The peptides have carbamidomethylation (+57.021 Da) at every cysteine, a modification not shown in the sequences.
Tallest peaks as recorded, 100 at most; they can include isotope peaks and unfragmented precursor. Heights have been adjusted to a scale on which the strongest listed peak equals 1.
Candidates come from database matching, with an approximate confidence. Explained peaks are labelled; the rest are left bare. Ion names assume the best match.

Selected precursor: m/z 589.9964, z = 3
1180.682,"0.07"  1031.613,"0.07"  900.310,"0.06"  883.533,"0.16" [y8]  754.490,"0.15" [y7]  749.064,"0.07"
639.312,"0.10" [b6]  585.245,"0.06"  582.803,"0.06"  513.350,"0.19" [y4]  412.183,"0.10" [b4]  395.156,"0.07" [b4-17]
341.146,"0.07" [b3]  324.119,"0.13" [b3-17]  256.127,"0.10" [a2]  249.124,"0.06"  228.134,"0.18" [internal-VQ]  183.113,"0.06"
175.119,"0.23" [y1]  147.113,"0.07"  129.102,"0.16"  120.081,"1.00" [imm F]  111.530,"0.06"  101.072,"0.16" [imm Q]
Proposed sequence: (+26.02)-QEGAVQVFEGALPIKR
Probability correct: 0.35
Next best: anything else - 0.65
Neutral mass: 1766.967 Da

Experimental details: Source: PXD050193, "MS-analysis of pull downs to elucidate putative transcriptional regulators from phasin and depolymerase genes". Source organism: Cupriavidus necator H16. Sample conditions: strain: Re2058/pCB113 (derived from H16); material: promoter pull-down eluate from crude protein extract; medium: mineral salts medium with canola oil and urea; treatment: promoter DNA pull-down. Enzymatic digestion was performed using trypsin. Instrument for these spectra: Q Exactive HF. These are deconvoluted peaks, so an ion of higher charge, the precursor included, can appear at its 1+ m/z.